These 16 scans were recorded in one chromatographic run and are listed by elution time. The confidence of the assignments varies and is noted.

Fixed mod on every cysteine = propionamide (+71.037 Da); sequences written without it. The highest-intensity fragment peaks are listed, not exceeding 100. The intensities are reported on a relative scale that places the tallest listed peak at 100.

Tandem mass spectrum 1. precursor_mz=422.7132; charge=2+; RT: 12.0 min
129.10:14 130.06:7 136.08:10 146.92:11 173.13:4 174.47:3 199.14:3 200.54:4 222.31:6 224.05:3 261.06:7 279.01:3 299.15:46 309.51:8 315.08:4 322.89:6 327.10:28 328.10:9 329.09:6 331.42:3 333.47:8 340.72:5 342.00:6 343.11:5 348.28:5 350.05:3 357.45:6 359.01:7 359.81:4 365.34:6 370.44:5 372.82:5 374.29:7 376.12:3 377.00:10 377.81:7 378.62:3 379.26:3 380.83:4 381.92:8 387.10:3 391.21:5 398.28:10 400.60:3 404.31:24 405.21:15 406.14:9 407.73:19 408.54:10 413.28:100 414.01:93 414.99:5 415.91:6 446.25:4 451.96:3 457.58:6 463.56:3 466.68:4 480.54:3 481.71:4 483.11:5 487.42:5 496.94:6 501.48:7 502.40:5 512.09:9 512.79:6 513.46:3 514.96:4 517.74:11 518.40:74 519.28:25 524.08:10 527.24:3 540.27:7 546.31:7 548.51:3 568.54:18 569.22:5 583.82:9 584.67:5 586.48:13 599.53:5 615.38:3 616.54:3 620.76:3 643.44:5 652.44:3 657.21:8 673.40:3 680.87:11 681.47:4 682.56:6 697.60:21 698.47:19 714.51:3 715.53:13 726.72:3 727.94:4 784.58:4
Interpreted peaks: 146.92 y1 +K; 404.31 y4 +ASV; 518.40 y5 +N; 327.10 b2 +YY; 512.09 b4 +NA; 129.10 y1-H2O; 299.15 a2; 413.28 a3; 414.01 prec-H2O++; 519.28 y5 isotope
Peptide matches:
  YYNASVK - favoured, 80%
  none of these - outside chance, 20%
Precursor neutral mass: 843.412 Da

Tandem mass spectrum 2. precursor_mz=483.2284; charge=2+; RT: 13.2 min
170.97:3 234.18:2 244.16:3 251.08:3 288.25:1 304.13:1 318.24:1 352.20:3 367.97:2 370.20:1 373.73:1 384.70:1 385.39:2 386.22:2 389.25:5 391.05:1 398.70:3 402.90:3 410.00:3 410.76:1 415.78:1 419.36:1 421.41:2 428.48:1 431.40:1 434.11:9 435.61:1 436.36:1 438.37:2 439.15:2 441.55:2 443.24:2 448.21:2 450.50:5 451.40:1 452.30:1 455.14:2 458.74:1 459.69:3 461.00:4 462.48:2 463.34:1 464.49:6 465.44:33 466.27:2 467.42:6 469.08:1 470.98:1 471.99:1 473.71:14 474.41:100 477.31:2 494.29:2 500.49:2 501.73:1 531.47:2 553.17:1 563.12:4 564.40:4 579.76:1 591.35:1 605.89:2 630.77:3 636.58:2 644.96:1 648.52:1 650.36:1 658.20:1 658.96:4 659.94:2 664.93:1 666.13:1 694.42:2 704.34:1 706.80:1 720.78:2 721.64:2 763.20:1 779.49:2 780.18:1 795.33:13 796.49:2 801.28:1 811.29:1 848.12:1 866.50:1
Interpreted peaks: 563.12 y5; 795.33 y7 +TM; 434.11 y8++ +A; 170.97 b2 +VA; 402.90 b4 +TM; 244.16 a3; 474.41 prec-H2O++; 796.49 y7 isotope
Peptide matches:
  VATMNMNGK - outside chance, 30%
  none of these - favoured, 70%
Precursor neutral mass: 964.442 Da

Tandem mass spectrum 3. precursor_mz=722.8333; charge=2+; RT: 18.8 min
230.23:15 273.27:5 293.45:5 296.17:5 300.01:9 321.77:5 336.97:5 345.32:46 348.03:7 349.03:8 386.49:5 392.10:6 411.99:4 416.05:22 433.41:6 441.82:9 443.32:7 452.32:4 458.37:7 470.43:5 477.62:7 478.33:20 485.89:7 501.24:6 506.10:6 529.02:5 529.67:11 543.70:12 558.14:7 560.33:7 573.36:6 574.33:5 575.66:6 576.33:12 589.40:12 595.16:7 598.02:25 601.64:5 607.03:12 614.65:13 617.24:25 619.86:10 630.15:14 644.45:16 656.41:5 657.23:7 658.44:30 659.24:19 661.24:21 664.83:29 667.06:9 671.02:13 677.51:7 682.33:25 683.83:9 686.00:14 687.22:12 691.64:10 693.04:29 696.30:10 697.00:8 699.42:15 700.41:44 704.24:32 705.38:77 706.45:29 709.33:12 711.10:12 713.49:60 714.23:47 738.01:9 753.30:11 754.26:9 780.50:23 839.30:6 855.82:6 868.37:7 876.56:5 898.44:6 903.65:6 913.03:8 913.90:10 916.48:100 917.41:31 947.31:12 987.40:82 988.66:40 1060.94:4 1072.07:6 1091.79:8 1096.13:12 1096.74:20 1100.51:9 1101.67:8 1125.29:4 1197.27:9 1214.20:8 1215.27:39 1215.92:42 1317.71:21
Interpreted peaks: none made
Peptide matches: no peptide assigned
Precursor neutral mass: 1443.652 Da

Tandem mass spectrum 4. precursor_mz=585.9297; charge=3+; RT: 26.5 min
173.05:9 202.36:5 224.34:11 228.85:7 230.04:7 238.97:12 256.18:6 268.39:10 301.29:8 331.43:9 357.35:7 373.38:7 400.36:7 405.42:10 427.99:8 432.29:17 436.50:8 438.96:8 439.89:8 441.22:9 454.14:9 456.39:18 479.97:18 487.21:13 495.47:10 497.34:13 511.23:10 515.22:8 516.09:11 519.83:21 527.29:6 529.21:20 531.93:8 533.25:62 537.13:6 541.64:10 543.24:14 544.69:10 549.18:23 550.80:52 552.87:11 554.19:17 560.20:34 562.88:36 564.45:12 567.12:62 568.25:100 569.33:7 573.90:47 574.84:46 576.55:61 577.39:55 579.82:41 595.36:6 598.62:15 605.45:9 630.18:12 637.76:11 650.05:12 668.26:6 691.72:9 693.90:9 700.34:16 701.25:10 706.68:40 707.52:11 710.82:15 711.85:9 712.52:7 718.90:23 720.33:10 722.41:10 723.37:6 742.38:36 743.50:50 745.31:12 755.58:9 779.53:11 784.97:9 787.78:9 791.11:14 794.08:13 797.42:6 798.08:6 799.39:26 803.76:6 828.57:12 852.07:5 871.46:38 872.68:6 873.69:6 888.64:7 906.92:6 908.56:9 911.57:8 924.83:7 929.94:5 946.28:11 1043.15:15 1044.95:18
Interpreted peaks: none made
Peptide matches: unidentified
Precursor neutral mass: 1754.767 Da

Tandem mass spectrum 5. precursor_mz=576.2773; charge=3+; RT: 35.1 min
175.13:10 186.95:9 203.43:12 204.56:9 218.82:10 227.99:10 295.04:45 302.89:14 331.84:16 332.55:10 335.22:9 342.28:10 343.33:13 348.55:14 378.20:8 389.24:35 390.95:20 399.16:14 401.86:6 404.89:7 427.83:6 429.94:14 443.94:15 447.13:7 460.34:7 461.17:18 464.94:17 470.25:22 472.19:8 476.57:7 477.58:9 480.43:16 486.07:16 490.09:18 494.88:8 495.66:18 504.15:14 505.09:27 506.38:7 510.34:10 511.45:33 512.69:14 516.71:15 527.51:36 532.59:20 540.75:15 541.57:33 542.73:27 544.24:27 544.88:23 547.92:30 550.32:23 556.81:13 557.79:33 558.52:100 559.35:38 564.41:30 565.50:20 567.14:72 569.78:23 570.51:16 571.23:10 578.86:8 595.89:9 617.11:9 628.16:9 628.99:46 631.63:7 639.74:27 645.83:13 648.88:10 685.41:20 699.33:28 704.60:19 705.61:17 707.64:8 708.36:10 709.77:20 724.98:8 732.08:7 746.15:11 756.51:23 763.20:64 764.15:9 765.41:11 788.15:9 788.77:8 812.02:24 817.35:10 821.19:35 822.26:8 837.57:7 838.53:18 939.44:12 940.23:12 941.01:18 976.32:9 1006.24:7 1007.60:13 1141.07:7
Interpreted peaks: none made
Peptide matches: unassigned
Precursor neutral mass: 1725.810 Da

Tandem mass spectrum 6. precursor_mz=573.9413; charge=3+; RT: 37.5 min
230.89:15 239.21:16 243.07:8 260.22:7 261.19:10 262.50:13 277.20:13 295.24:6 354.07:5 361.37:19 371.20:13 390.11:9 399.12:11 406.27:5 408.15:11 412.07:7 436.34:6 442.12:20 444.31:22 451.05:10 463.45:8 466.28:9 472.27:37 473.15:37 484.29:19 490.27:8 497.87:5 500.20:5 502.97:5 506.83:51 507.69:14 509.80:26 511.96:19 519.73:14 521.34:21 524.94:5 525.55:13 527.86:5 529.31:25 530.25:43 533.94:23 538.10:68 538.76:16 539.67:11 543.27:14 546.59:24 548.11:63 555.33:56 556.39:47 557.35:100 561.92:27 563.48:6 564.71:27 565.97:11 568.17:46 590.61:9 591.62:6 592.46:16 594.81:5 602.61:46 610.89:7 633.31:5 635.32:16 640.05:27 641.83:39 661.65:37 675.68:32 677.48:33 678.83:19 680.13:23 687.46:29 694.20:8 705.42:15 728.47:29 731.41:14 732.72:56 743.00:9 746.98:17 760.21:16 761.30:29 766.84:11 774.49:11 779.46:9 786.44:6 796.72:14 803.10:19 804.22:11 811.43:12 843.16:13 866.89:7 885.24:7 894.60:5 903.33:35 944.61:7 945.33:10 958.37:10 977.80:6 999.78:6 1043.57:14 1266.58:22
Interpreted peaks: 260.22 y5++; 538.10 y10++; 602.61 y11++ +E; 732.72 y13++ +ME; 796.72 y14++ +Q; 466.28 b7++; 530.25 b8++ +Q; 565.97 b9++ +A; 239.21 b2-H2O; 371.20 b3-NH3; 500.20 b4-NH3; 521.34 b8-H2O++; 592.46 b10-H2O++; 641.83 b11-H2O++; 677.48 b12-H2O++; 743.00 b13-H2O++; 568.17 prec-H2O+++
Peptide matches:
  QQMEEERQAAVAMAK - uncertain, 55%
  none of these - uncertain, 45%
Precursor neutral mass: 1718.802 Da

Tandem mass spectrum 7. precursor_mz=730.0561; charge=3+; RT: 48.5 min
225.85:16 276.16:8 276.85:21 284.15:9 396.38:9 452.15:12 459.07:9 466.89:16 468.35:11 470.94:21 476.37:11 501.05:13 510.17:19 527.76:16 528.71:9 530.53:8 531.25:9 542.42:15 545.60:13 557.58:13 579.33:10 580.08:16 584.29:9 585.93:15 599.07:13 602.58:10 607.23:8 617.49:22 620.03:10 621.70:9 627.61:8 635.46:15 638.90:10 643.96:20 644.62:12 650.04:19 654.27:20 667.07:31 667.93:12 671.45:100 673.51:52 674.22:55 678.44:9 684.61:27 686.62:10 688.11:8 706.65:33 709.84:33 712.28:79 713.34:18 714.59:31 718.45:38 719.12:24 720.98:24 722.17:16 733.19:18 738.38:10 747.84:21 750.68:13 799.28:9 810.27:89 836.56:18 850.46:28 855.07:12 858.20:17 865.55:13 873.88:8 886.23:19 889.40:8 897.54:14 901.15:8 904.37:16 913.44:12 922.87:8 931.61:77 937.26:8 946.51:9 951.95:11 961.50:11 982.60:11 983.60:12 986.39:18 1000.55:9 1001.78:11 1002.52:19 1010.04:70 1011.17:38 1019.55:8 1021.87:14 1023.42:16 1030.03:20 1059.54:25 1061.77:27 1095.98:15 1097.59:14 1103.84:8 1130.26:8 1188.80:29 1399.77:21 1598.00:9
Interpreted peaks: 276.16 y2 +EK; 671.45 y6; 913.44 y8 +NK; 1000.55 y9 +S; 810.27 y15++; 873.88 y16++ +K; 931.61 y17++ +D; 673.51 y19+++ +GV; 706.65 y20+++ +V; 530.53 b11++; 1188.80 b12 +E; 1021.87 b20++; 982.60 y9-H2O; 983.60 y9-NH3; 1059.54 b11 or y20++
Peptide matches:
  AVGVDKGYIGVESNKPNAIEK - secure, 98%
Chemical formula: C96H158N26O32 | Theoretical neutral mass: 2187.1535 Da | Explained intensity: 25% | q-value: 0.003 | From protein: Ion-translocating oxidoreductase complex subunit C (rnfC, A0A4P9C7T1) | Protein positions: 198-218 | Precursor neutral mass: 2187.146 Da

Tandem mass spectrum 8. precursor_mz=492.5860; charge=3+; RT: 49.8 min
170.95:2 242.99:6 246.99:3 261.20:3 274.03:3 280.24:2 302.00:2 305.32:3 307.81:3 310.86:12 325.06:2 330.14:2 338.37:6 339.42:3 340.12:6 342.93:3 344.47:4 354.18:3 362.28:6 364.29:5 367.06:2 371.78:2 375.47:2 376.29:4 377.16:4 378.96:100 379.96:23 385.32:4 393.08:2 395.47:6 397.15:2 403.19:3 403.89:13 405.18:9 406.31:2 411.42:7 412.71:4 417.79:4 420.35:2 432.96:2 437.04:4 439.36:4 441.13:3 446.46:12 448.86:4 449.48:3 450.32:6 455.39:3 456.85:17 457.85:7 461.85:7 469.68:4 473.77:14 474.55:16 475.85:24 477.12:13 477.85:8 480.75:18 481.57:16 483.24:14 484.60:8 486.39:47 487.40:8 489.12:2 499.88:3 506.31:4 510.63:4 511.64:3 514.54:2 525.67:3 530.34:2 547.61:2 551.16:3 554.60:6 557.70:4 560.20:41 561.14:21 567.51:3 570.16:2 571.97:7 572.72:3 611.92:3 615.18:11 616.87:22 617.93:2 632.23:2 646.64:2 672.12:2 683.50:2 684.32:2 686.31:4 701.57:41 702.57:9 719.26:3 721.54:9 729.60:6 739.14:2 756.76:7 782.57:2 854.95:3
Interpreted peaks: none made
Peptide matches: unassigned
Precursor neutral mass: 1474.736 Da

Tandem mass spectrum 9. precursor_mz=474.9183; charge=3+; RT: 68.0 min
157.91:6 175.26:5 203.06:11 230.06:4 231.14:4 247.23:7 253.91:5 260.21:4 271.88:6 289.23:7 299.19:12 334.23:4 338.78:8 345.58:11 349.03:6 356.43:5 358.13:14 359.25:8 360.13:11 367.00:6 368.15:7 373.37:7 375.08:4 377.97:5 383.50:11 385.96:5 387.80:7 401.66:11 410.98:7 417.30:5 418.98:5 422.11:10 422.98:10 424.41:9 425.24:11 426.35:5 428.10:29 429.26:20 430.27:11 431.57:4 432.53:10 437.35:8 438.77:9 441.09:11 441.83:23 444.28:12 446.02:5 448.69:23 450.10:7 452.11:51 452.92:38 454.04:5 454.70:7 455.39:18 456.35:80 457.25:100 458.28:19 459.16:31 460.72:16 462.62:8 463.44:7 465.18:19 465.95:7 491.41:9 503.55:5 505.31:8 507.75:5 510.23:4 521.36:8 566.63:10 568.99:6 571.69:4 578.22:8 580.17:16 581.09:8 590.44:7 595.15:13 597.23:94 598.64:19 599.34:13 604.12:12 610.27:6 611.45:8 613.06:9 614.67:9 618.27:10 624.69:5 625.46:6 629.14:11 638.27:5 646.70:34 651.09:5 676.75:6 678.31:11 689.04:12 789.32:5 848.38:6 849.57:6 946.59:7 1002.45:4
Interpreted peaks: 459.16 y4; 345.58 y6++ +VM; 597.23 y10++; 231.14 b2 +DD; 491.41 b4 +FI; 578.22 b5 +S; 417.30 b7++ +RV; 360.13 b3-H2O; 203.06 a2
Peptide matches:
  DDFISRVMSKPK - outside chance, 30%
  none of these - favoured, 70%
Precursor neutral mass: 1421.733 Da

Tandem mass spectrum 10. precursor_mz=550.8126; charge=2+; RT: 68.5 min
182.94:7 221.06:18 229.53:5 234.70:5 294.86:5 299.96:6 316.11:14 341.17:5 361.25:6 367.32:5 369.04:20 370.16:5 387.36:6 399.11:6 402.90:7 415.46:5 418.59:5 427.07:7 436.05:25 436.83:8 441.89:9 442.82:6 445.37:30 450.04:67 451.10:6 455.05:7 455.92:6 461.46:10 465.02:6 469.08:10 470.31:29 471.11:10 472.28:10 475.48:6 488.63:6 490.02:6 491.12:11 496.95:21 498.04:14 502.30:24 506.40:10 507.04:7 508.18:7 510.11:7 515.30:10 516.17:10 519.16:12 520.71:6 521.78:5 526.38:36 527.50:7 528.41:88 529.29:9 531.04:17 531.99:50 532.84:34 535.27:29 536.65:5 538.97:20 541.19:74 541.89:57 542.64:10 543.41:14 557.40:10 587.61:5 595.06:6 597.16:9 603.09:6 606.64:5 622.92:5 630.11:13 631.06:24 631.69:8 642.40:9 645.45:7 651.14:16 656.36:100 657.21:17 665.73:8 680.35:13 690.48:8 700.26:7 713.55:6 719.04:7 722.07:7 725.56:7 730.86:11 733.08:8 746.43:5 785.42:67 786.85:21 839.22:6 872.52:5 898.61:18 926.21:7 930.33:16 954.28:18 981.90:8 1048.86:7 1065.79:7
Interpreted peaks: 470.31 y4; 557.40 y5 +S; 656.36 y6 +V; 785.42 y7 +E; 898.61 y8 +I; 450.04 y8++; 316.11 b3 +SDI; 445.37 b4 +E; 631.06 b6 +VS; 954.28 b9 +PLI; 427.07 b4-H2O; 541.89 prec-H2O++; 657.21 y6 isotope
Peptide matches:
  SDIEVSPLIK - probable, 95%
Chemical formula: C49H85N11O17 | Theoretical neutral mass: 1099.6125 Da | Explained intensity: 31% | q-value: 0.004 | From protein: NADH-quinone oxidoreductase subunit NuoF (CPZ25_002045, A0A4P9C6C5) | Protein positions: 34-43 | Precursor neutral mass: 1099.611 Da

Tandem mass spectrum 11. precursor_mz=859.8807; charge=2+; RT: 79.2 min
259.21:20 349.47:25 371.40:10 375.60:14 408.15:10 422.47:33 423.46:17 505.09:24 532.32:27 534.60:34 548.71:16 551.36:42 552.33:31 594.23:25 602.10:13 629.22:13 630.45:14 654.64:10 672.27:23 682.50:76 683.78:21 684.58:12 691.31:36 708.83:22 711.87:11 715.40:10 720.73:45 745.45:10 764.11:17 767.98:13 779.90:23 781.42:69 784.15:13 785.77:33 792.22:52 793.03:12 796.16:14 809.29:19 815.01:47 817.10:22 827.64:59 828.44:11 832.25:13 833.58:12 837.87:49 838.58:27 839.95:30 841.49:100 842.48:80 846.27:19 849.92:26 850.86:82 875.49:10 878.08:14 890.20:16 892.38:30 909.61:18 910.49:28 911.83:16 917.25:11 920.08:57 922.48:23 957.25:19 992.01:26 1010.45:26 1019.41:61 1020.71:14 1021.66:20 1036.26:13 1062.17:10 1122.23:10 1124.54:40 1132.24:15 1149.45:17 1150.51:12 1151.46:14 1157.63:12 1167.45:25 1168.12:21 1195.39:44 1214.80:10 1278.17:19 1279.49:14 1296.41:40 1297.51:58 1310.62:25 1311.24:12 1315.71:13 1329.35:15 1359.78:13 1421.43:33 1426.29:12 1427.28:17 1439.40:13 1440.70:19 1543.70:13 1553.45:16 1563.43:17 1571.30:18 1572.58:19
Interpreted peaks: none made
Peptide matches: not identified
Precursor neutral mass: 1717.747 Da

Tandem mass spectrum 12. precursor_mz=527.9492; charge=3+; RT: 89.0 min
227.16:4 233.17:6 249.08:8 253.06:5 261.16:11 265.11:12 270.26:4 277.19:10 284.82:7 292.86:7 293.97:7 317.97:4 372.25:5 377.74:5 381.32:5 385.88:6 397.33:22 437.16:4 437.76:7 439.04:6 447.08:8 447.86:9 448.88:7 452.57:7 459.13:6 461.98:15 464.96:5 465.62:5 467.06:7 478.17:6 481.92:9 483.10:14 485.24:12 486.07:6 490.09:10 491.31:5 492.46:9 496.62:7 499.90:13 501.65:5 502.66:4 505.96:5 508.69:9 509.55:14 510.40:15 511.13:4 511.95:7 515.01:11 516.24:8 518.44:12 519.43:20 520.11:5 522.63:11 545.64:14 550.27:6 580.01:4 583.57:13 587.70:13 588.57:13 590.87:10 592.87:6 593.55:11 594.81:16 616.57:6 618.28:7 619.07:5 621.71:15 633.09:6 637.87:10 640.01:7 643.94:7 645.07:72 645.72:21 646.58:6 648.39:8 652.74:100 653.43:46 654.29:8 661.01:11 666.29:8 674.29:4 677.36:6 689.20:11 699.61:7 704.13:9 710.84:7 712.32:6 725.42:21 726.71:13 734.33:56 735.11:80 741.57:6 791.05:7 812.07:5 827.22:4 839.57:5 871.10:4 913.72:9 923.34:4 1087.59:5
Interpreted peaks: none made
Peptide matches: unidentified
Precursor neutral mass: 1580.826 Da

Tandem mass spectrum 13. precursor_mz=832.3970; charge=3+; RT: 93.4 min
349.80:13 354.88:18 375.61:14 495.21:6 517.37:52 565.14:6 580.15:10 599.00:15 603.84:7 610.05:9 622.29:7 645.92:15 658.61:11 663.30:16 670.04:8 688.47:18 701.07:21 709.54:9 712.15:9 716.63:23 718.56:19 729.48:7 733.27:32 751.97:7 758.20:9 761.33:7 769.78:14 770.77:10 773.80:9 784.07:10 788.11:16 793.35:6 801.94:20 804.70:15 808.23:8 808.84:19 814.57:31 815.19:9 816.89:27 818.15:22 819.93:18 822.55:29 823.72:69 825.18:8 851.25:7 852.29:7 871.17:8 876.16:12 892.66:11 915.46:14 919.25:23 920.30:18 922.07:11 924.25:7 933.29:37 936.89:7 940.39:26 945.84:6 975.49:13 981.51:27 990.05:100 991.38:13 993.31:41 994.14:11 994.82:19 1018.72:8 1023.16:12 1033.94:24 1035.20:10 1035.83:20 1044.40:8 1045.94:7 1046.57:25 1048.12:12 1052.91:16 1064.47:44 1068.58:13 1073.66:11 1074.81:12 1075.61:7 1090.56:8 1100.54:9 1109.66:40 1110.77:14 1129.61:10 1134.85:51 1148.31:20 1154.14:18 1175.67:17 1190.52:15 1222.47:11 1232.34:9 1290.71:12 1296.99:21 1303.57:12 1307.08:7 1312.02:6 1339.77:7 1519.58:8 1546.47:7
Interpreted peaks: 517.37 y5; 603.84 y12++; 716.63 y14++ +PQ; 751.97 y15++ +A; 816.89 y16++ +E; 852.29 y17++ +A; 793.35 b8; 993.31 b10 +AE; 1064.47 b11 +A; 709.54 b15++; 1546.47 b16 +E; 773.80 b16++; 933.29 b19++ +DGF; 990.05 b20++ +I; 1109.66 b23++ +PAA; 975.49 b10-H2O; 822.55 b17-H2O++; 994.14 b10 isotope
Peptide matches:
  TPAAPEPEAEAPQGAEDGFIPAAMK - probable, 90%
Chemical formula: C109H167N27O38S | Theoretical neutral mass: 2494.1686 Da | Explained intensity: 28% | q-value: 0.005 | From protein: FAD-binding protein (CPZ25_014275, A0A4P9CA20) | Protein positions: 326-350 | Precursor neutral mass: 2494.169 Da

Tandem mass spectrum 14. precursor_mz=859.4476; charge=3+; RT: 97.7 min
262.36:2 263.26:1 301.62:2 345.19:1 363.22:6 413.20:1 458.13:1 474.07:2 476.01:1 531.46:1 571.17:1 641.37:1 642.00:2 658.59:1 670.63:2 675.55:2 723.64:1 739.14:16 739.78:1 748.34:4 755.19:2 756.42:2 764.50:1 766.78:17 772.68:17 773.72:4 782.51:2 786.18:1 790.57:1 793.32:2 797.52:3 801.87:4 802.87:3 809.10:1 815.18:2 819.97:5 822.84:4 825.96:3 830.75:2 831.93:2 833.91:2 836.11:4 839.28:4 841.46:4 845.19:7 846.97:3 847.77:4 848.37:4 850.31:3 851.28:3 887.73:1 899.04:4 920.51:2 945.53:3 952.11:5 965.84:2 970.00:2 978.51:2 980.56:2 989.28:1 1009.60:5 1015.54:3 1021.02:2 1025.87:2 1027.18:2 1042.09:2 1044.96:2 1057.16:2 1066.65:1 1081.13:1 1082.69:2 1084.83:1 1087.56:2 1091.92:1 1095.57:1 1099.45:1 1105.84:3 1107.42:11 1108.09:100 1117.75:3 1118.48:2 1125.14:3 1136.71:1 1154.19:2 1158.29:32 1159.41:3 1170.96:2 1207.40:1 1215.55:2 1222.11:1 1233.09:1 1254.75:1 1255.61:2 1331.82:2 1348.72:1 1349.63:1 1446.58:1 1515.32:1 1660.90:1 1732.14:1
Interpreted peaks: 952.11 y17++; 1108.09 y20++ +PVD; 739.14 y20+++; 1158.29 y21++ +T; 772.68 y21+++; 363.22 b3 +NFT; 920.51 b16++; 766.78 y21-H2O+++ or y21-NH3+++
Peptide matches:
  NFTPVDEINEVQEAPRPVSPLPK - secure, 98%
Chemical formula: C115H182N30O37 | Theoretical neutral mass: 2575.3282 Da | Explained intensity: 49% | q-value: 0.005 | From protein: DNA mismatch repair protein MutL (mutL, A0A4P9C848) | Protein positions: 366-388 | Precursor neutral mass: 2575.321 Da

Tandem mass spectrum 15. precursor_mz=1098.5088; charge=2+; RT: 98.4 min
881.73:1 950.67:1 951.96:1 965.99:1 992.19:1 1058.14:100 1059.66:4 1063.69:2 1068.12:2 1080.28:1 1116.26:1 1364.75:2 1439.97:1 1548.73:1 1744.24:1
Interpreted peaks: none made
Peptide matches: none found
Precursor neutral mass: 2195.003 Da

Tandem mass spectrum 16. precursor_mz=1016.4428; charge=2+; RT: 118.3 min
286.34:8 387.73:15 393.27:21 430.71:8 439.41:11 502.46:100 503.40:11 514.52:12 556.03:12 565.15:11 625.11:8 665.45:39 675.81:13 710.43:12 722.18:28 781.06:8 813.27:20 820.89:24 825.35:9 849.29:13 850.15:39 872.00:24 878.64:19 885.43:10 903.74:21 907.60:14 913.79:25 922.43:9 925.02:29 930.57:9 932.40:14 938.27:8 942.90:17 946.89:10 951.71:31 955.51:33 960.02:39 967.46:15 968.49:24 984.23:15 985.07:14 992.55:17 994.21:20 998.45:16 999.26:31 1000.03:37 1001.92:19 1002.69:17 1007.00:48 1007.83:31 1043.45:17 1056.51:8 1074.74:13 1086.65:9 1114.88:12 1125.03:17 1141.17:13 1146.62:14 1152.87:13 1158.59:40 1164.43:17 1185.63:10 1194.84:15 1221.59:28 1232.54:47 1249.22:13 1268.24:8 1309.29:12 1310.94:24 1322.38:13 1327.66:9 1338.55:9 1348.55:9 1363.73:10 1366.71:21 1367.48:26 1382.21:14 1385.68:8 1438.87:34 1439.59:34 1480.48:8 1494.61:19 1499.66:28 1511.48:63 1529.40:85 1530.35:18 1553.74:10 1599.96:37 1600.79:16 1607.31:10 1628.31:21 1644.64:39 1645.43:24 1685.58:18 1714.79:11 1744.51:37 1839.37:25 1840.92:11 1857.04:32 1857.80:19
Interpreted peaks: 625.11 y10++; 1511.48 y12 +DF; 878.64 y14++ +ED; 1043.45 b8; 1744.51 b14; 1007.00 prec-H2O++
Peptide matches:
  EFEDDFPYVETEDQLR - outside chance, 35%
  none of these - favoured, 65%
Precursor neutral mass: 2030.871 Da

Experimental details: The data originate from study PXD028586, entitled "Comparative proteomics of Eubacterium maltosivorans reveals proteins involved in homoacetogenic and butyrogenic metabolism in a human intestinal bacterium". This sample is of Eubacterium maltosivorans origin. Cells harvested at late exponential phase; in-stage-tip preparation with DTT reduction, acrylamide alkylation, on-tip trypsin digestion on C18 membranes; nanoLC-MS/MS on an LTQ-Orbitrap XL. Experimental condition: material: cells; time: late exponential phase. The digest was prepared with trypsin. Fragmentation used: CID. MS2 resolution: low (0.5 m/z tolerance).